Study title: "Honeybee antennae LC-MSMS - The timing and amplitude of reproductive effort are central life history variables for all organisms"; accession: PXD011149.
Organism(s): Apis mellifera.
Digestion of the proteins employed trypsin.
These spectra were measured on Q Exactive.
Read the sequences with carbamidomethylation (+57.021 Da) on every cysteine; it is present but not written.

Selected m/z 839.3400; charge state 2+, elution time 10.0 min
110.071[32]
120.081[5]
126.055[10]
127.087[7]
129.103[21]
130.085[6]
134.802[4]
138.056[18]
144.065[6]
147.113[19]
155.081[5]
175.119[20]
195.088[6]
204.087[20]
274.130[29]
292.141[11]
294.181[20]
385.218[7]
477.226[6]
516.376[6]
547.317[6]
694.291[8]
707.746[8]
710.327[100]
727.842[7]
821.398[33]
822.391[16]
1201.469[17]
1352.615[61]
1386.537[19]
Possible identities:
- GPHGQGCGCENTEFK [90%]
Elemental formula: C67H100N22O25S2
Precursor mass error: -1.0 ppm
Bonds covered: 5 of 14
Protein's organism: Apis mellifera
Observed mass: 1676.665 Da
Ions assigned: imm(H) (110.07) | imm(F) (120.08) | a2 (127.09) | y1-H2O (129.10) | y1-NH3 (130.09) | y1 (147.11) | b2 (155.08) | b3-H2O (274.13) | b3 (292.14) | y2 (294.18) | b5 (477.23) | y10 (1201.47) | y12 (1386.54)